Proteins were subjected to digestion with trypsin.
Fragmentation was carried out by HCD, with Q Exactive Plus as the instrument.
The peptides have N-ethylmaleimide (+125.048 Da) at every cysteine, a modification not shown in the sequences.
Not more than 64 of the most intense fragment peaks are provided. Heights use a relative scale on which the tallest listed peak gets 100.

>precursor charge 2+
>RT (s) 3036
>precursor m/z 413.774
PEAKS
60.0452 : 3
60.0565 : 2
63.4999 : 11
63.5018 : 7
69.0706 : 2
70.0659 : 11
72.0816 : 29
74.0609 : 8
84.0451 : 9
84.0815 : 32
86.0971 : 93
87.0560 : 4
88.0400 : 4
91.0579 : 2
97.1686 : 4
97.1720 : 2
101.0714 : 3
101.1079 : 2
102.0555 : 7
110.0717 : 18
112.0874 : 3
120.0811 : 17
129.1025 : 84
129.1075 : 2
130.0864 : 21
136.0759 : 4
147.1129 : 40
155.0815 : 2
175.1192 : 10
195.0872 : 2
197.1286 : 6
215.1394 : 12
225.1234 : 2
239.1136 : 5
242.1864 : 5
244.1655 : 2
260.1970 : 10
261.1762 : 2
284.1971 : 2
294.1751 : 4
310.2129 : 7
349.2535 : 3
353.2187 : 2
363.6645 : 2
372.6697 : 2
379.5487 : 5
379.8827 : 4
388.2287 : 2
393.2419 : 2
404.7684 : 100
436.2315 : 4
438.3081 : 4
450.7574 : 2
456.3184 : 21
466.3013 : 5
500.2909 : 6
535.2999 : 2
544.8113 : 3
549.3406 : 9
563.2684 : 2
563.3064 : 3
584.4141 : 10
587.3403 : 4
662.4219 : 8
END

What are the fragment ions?
y1 = 147.1129; y2 = 260.1970; y4 = 456.3184; y5 = 584.4141; y6(2+) = 349.2535; y1-H2O = 129.1025; y1-NH3 = 130.0864; y2-H2O = 242.1864; y4-H2O = 438.3081; y5-NH3(2+) = 284.1971; b2-H2O = 225.1234; b3-H2O = 353.2187; b5-H2O = 549.3406; b6-H2O = 662.4219; a1 = 102.0555; a2 = 215.1394; precursor-H2O(2+) = 404.7684; PV internal = 197.1286; PVL internal = 310.2129; immonium P = 70.0659; immonium V = 72.0816; immonium E-H2O = 84.0451; immonium K-NH3 = 84.0815; immonium L/I = 86.0971; immonium K = 101.1079

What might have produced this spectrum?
{"ELKPVLK": 0.99}